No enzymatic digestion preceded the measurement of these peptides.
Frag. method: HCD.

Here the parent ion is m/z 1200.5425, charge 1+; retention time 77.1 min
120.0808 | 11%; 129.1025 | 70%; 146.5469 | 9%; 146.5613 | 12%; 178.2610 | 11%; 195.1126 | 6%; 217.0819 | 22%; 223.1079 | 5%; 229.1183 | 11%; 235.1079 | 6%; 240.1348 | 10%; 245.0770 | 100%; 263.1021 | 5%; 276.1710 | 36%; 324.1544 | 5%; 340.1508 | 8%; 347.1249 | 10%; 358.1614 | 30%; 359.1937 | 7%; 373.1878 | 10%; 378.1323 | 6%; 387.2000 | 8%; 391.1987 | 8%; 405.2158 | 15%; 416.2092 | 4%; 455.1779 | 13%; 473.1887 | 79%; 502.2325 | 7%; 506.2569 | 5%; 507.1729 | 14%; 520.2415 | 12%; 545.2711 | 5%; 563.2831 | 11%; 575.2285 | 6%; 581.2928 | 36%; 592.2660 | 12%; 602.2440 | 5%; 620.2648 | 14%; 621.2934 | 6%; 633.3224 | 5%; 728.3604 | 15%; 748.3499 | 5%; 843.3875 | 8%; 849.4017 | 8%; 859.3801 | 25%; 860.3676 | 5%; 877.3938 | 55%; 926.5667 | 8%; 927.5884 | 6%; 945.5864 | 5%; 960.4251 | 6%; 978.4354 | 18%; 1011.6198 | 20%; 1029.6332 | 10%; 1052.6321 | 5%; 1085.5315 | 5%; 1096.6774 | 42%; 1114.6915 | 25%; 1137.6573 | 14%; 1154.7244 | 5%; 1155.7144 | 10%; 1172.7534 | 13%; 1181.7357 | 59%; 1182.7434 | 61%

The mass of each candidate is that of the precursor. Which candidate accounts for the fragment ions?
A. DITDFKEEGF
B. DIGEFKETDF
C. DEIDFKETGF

Option C: DEIDFKETGF. A count of matched b and y ions gives 6 for A, 2 for B and 11 for C.

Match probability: 99%
Labelled peaks: b_2 245.0770; b_4 473.1887; b_7 877.3938; int. FK 276.1710; y_5 581.2928; b_3 358.1614; b_7-18 859.3801; a_2 217.0819; b_8 978.4354; y_6 728.3604; int. FKE 405.2158; int. DFKE 520.2415; Imm-F 120.0808; y_5-18 563.2831; int. ID 229.1183; a_7 849.4017; y_7 843.3875; int. DFK 391.1987; int. FKE-18 387.2000; int. KET 359.1937; b_8-18 960.4251; int. DF-28 235.1079; b_6 748.3499; y_2 223.1079; y_3 324.1544; b_7-17 860.3676; b_5-18 602.2440; int. DF 263.1021